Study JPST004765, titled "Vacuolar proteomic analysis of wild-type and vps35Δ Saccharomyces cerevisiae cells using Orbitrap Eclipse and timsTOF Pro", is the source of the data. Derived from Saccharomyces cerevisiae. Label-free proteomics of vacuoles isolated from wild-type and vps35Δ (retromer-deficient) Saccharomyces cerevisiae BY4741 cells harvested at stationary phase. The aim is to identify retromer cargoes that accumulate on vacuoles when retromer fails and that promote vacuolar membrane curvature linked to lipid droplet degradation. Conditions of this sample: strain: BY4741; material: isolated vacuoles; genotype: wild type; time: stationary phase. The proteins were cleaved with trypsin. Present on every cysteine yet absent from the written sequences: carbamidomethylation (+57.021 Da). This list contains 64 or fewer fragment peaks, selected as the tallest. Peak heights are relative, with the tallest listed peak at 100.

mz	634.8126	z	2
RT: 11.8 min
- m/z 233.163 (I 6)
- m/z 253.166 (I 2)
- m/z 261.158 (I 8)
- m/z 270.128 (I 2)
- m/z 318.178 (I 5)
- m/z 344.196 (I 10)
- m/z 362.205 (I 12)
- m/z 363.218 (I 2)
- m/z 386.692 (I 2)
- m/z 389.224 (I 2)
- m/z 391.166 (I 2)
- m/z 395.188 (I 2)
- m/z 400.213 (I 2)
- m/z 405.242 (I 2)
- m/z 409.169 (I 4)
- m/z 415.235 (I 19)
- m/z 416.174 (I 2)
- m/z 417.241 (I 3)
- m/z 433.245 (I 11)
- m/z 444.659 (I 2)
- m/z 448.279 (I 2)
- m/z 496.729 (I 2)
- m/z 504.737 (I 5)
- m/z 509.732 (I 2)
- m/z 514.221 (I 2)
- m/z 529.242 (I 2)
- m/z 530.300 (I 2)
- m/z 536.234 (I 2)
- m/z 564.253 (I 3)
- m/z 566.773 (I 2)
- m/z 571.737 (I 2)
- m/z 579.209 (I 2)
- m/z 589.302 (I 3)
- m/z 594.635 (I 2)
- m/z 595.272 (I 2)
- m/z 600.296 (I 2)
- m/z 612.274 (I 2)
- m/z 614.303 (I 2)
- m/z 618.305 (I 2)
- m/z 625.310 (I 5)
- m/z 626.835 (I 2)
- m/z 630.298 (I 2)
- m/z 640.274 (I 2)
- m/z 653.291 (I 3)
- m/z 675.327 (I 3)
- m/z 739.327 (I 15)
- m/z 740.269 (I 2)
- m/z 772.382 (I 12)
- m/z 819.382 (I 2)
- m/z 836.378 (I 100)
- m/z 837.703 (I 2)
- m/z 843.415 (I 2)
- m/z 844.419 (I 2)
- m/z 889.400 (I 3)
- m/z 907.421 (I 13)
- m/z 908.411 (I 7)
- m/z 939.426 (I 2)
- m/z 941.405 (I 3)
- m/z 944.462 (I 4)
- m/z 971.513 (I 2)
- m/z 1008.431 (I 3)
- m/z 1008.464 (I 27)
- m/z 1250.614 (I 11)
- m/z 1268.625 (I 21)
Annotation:
409.169: y3
595.272: y5
739.327: y7
836.378: y8
907.421: y9
1008.464: y10
504.737: y10 2+
261.158: b2
362.205: b3
433.245: b4
530.300: b5
391.166: y3-H2O
675.327: y7-CH4SO
772.382: y8-CH4SO
843.415: y9-CH4SO
889.400: y9-H2O
944.462: y10-CH4SO
344.196: b3-H2O
415.235: b4-H2O
233.163: a2
Top hit: FITAPSGSVM[Oxidation]DK
Probability: 0.99
Other possibilities: nothing close
Mods: oxidation on M10
Calculated mass: 1267.6118 Da
Mass error: -0.9 ppm
Cleavages seen: 6 of 11
From protein: Bifunctional purine biosynthesis protein ADE16 (ADE16, P54113)
Position in protein: 557-568
Taxon: Saccharomyces cerevisiae
Precursor neutral mass: 1267.611 Da